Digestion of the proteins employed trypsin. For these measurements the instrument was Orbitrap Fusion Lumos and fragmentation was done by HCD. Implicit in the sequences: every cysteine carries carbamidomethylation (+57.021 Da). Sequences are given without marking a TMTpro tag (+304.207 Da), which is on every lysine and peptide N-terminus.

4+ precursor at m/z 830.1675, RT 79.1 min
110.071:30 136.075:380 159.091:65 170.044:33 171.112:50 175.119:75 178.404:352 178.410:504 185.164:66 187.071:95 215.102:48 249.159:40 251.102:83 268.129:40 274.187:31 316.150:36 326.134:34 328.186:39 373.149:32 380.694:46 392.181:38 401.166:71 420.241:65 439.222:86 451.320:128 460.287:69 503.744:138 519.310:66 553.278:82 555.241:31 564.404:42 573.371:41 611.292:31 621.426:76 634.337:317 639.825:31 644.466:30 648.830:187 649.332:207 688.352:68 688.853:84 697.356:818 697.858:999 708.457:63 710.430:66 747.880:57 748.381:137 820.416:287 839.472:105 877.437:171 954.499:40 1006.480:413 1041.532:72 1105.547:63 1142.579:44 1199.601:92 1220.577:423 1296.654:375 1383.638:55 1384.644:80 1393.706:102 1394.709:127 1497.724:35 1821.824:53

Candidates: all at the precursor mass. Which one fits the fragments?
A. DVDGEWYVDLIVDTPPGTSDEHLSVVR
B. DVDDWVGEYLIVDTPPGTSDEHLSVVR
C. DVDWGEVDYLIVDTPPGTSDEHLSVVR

C
Matching b and y ions: 21 for A, 20 for B and 24 for C.

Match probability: 0.99
Matched peaks: 110.071 H immonium, 136.075 Y immonium, 159.091 W immonium, 175.119 y1, 187.071 internal GE, 215.102 internal VD, 274.187 y2, 316.150 internal VDT, 328.186 internal IVD, 373.149 internal WGE, 392.181 internal DYL, 401.166 internal GEVD, 420.241 b1, 460.287 y4, 519.310 b2, 555.241 internal PPGTSD, 573.371 y5, 634.337 b3, 639.825 y12-18^2, 648.830 y12^2, 649.332 y12^2 iso1, 688.352 y13-18^2, 688.853 y13-18^2 iso1, 697.356 y13^2, 697.858 y13^2 iso1, 710.430 y6, 747.880 y14^2, 820.416 b4, 839.472 y7, 877.437 b5, 954.499 y8, 1006.480 b6, 1041.532 y9, 1105.547 b7, 1142.579 y10, 1199.601 y11, 1220.577 b8, 1296.654 y12, 1383.638 b9, 1384.644 b9 iso1, 1393.706 y13, 1394.709 y13 iso1